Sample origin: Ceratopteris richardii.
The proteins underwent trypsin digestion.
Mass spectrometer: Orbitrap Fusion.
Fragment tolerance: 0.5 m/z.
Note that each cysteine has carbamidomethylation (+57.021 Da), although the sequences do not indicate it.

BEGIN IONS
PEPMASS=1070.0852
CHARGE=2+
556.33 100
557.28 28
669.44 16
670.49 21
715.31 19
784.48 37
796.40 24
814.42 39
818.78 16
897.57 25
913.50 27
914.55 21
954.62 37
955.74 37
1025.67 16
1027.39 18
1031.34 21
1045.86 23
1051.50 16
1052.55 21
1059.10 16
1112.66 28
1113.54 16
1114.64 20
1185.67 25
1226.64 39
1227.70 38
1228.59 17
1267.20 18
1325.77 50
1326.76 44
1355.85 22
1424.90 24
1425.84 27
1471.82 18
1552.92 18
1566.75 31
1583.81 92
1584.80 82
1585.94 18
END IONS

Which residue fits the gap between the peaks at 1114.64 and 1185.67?
Gap: 71.03 | Match: alanine (A) | Residue mass: 71.04

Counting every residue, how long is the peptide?
The peptide has 22 residues.

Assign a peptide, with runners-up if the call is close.
AVSDITGAVVNSAGLDIPALQK (confident, 99%)

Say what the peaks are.
556.33 is y5, 557.28 is y5 isotope, 669.44 is y6, 715.31 is b8, 784.48 is y7, 796.40 is b9-H2O, 814.42 is b9, 897.57 is y8, 913.50 is b10, 954.62 is y9, 1025.67 is y10, 1112.66 is y11, 1113.54 is y11 isotope, 1114.64 is b12, 1185.67 is b13, 1226.64 is y12, 1227.70 is y12 isotope, 1325.77 is y13, 1326.76 is y13 isotope, 1355.85 is b15, 1424.90 is y14, 1552.92 is y16, 1583.81 is b17, 1584.80 is b17 isotope

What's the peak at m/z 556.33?
The m/z 556.33 peak is y5, meaning the last 5 residues (PALQK), charge 1+.

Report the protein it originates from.
Glutamate dehydrogenase (KP509_14G088200, A0A8T2TA27), residues 234 to 255.

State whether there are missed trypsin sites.
It has none.